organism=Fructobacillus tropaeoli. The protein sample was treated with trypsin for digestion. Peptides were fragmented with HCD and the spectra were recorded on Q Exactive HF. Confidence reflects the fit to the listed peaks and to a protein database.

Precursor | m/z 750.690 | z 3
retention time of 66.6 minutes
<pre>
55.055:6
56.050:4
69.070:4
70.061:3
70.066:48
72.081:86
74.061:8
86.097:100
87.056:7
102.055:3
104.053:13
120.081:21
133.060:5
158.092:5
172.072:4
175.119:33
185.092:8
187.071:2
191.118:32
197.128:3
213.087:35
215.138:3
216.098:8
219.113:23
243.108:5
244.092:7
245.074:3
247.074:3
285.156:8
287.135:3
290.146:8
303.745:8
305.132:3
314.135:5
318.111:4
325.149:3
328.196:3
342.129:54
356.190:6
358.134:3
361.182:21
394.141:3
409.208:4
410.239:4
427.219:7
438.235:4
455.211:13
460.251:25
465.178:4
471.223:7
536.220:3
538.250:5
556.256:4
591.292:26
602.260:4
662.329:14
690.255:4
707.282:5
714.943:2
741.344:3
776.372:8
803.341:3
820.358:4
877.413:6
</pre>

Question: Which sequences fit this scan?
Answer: AFMDAGNLVPDEITNAMVADR
Match probability: 99%

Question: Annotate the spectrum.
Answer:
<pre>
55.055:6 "none"
56.050:4 "none"
69.070:4 "none"
70.061:3 "none"
70.066:48 "P immonium"
72.081:86 "V immonium"
74.061:8 "T immonium"
86.097:100 "L/I immonium"
87.056:7 "N immonium"
102.055:3 "E immonium"
104.053:13 "M immonium"
120.081:21 "F immonium"
133.060:5 "none"
158.092:5 "y1-NH3"
172.072:4 "internal-GN"
175.119:33 "y1"
185.092:8 "internal-PD-CO"
187.071:2 "internal-DA"
191.118:32 "a2"
197.128:3 "internal-VP"
213.087:35 "internal-PD"
215.138:3 "internal-IT"
216.098:8 "internal-TN"
219.113:23 "b2"
243.108:5 "internal-AGN"
244.092:7 "internal-DAG"
245.074:3 "none"
247.074:3 "internal-MD"
285.156:8 "internal-GNL"
287.135:3 "internal-TNA"
290.146:8 "y2"
303.745:8 "none"
305.132:3 "none"
314.135:5 "none"
318.111:4 "internal-MDA"
325.149:3 "none"
328.196:3 "none"
342.129:54 "internal-PDE"
356.190:6 "internal-AGNL"
358.134:3 "internal-DAGN"
361.182:21 "y3"
394.141:3 "internal-FMD"
409.208:4 "none"
410.239:4 "none"
427.219:7 "none"
438.235:4 "none"
455.211:13 "internal-PDEI"
460.251:25 "y4"
465.178:4 "b4"
471.223:7 "none"
536.220:3 "b5"
538.250:5 "none"
556.256:4 "none"
591.292:26 "y5"
602.260:4 "none"
662.329:14 "y6"
690.255:4 "b7-NH3"
707.282:5 "b7"
714.943:2 "none"
741.344:3 "none"
776.372:8 "y7"
803.341:3 "b8-NH3"
820.358:4 "b8"
877.413:6 "y8"
</pre>

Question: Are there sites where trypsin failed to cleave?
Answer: No missed sites.